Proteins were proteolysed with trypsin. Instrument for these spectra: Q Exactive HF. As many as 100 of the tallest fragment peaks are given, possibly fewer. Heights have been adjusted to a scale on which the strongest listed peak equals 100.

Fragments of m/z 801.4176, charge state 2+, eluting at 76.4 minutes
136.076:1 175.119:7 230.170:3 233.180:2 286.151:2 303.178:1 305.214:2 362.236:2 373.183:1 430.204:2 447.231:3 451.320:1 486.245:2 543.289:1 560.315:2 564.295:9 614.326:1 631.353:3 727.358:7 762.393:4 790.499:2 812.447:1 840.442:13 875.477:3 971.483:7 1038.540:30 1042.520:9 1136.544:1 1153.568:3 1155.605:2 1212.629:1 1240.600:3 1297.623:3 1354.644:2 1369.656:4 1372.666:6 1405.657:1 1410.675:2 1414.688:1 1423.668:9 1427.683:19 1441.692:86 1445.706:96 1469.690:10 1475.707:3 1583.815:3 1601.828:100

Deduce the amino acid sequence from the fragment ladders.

The precursor ion (m/z 801.4176, charge 2+) has a neutral mass of 1600.821 Da.

The y series is read from the C-terminus and starts from water plus a proton (19.018):
y1 175.119: +156.101 = R
y2 303.178: +128.059 = Q
y4 447.231: +144.053 = a mass that would fit G + S
y5 560.315: +113.084 = L/I
y6 631.353: +71.038 = A
y7 762.393: +131.040 = M
y8 875.477: +113.084 = L/I
y9 1038.540: +163.063 = Y
y10 1153.568: +115.028 = D
y11 1240.600: +87.032 = S
From the last y ion up to MH+: 361.23 = G with the terminal +304.21

b ladder, starting at 1.007 for a proton, read from the N-terminus:
b1 362.236: +361.229 = G with the terminal +304.21
b3 564.295: +202.059 = a mass that would fit A + M, or D + S
b4 727.358: +163.063 = Y
b5 840.442: +113.084 = L/I
b6 971.483: +131.041 = M
b7 1042.520: +71.037 = A
b8 1155.605: +113.085 = L/I
b9 1212.629: +57.024 = G
MH+ minus water minus the last b ion: 371.19 = a gap (residues unknown)

From b 1212.629, y 303.178 and the neutral mass: 87.03 = S

Match = [+304.2071]-GSDYLMALGSQR, mass (calc.) = 1600.820 Da. Note that the steps do not separate L from I.

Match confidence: 99%
Annotation: immonium Y (136.08) | y1 (175.12) | y2-NH3 (286.15) | y2 (303.18) | whole tag (305.21) | b1 (362.24) | y3-NH3 (373.18) | y4-NH3 (430.20) | y4 (447.23) | y5-NH3 (543.29) | y5 (560.32) | b3 (564.30) | y6-NH3 (614.33) | y6 (631.35) | b4 (727.36) | y7 (762.39) | a5 (812.45) | b5 (840.44) | y8 (875.48) | b6 (971.48) | y9 (1038.54) | b7 (1042.52) | y10-NH3 (1136.54) | y10 (1153.57) | b8 (1155.61) | b9 (1212.63) | y11 (1240.60) | precursor (1601.83)